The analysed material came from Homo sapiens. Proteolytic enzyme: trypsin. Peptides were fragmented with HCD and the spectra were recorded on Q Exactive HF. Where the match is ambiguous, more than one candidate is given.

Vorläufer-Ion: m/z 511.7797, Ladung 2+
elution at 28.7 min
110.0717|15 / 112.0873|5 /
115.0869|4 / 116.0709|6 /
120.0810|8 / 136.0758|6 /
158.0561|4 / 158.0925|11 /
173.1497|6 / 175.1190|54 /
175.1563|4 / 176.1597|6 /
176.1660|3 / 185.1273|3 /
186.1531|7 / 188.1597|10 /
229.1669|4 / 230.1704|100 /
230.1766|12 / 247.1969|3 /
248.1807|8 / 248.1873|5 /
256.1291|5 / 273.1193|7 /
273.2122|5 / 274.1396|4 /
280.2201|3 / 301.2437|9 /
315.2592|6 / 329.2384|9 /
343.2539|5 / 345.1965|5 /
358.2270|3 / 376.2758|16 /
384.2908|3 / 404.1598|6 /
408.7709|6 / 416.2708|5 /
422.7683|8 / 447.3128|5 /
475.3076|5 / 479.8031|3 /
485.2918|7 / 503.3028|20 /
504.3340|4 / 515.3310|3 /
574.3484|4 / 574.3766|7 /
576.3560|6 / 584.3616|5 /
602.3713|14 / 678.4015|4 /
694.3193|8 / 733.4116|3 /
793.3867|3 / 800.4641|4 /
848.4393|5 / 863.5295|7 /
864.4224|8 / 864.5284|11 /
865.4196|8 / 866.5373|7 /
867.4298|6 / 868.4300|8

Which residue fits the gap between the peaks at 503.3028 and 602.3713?
The two peaks differ by 99.0685; this matches valine (V), residue mass 99.0684.

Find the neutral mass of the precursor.
Applying (m/z − 1.00728) × 2 yields 1021.545 Da.

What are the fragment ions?
175.1190 = y1, 694.3193 = y6, 329.2384 = b1, 416.2708 = b2, 503.3028 = b3, 602.3713 = b4, 733.4116 = b5, 848.4393 = b6, 158.0925 = y1-17, 273.1193 = y2-17, 404.1598 = y3-17, 485.2918 = b3-18, 584.3616 = b4-18, 301.2437 = a1, 475.3076 = a3, 574.3766 = a4, 256.1291 = internal SSV-18, 274.1396 = internal SSV, 112.0873 = imm. R-17, 230.1704 = whole tag

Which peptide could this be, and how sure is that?
(tmt)-VSSVMDR
Posterior probability: 99%

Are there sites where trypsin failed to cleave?
Missed cleavages: none.

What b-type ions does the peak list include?
b1, b2, b3, b4, b5 and b6.

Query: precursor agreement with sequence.
By calculation the m/z is 511.7787, which means an error of +1.9 ppm.

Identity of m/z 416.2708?
It is b2 at m/z 416.2708: the first 2 residues (VS), charge 1+.